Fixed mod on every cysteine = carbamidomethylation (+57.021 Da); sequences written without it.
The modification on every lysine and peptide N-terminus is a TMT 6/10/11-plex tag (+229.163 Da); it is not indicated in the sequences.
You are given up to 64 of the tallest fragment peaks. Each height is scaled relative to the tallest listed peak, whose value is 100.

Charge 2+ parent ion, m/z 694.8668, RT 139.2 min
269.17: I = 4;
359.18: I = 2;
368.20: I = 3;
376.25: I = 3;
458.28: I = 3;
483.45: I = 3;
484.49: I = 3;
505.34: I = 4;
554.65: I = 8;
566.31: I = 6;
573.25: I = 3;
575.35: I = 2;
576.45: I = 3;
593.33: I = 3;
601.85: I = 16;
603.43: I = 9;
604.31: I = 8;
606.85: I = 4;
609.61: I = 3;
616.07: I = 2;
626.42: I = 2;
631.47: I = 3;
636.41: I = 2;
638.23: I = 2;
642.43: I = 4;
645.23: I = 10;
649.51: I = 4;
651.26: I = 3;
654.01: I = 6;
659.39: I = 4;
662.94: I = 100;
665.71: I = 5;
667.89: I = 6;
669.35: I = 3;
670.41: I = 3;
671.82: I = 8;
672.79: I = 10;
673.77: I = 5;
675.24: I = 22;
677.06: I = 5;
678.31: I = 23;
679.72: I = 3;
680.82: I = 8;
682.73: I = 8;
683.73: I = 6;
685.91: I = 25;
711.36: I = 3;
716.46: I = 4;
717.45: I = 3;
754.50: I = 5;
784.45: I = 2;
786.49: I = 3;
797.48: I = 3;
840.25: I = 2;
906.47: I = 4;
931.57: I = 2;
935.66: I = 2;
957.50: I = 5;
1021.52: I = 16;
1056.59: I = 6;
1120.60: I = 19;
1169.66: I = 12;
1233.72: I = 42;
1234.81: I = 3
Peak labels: 269.17 is y2, 368.20 is y3, 483.45 is y4, 786.49 is y7, 603.43 is b3, 906.47 is b6, 1021.52 is b7, 1120.60 is b8, 1233.72 is b9, 575.35 is a3, 685.91 is p-H2O^2, 1234.81 is b9+i
Candidates, best first:
1. M[Oxidation]LISSEDVLH (very strong)
PTMs: oxidation on M1
Formula: C57[13C]4H102N13[15N]O20S
Monoisotopic mass: 1387.7220 Da
Measured neutral mass: 1387.719 Da
Order taken from the database: M1-I3, S4-E6

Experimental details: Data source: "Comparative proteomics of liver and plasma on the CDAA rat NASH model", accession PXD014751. Source species: Rattus norvegicus. Protease used: trypsin. Data were collected with CID fragmentation on Orbitrap Fusion Lumos. Fragments were measured at unit resolution, so match them within 0.5 m/z.